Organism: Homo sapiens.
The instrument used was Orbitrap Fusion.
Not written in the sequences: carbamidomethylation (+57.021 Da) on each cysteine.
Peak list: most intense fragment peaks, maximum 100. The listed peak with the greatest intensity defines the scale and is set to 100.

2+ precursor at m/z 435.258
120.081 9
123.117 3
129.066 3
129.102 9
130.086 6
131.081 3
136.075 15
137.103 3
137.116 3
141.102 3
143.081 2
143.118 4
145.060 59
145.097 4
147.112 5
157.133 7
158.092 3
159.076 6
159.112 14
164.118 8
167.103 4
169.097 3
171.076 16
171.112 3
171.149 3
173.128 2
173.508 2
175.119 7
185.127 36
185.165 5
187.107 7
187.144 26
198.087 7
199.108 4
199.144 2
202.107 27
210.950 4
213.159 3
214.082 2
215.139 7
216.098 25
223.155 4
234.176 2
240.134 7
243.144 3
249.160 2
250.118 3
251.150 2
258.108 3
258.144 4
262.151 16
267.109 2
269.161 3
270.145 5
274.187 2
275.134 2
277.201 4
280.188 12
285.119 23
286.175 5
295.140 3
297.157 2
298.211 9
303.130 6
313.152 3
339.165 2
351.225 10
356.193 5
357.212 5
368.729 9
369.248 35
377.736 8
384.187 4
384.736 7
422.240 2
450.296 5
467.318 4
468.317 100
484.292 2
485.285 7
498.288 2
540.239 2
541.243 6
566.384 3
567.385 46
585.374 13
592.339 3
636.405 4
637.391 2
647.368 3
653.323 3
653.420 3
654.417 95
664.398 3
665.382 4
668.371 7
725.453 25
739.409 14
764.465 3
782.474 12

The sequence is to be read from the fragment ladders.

The precursor m/z of 435.258 at charge 2+ translates to a neutral mass of 868.501 Da.

Stepping through the y ions from the C-terminus, beginning from water plus a proton (19.018):
y1 185.127: +166.109 = R(+10.01)
y2 298.211: +113.084 = L/I
y3 369.248: +71.037 = A
y4 468.317: +99.069 = V
y5 567.385: +99.068 = V
y6 654.417: +87.032 = S
y7 725.453: +71.036 = A
y8 782.474: +57.021 = G
Whole peptide (MH+) minus the last y ion: 87.03 = S

b series (read from the N-terminus; start 1.007, a proton):
b2 145.060: +144.053 = a gap that may be G + S (this step gives no order)
b3 216.098: +71.038 = A
b4 303.130: +87.032 = S

We match the spectrum to SGASVVAIR(+10.01), calculated mass 868.501 Da. Caveat: nothing in these steps tells L from I.

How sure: firm
Peaks accounted for:
  129.066 int. GA
  131.081 int. AS-CO
  143.118 int. VA-CO
  145.060 b2
  159.076 int. AS
  159.112 int. SV-CO
  169.097 int. SV-H2O
  171.112 int. VA
  171.149 int. VV-CO
  185.127 y1
  187.107 int. SV
  198.087 b3-H2O
  199.144 int. VV
  216.098 b3
  240.134 int. ASV-H2O
  258.144 int. ASV
  275.134 a4
  285.119 b4-H2O
  286.175 int. SVV
  298.211 y2
  303.130 b4
  357.212 int. ASVV
  369.248 y3
  384.187 b5-H2O
  468.317 y4
  567.385 y5
  636.405 y6-H2O
  637.391 y6-NH3
  654.417 y6
  725.453 y7
  764.465 y8-H2O
  782.474 y8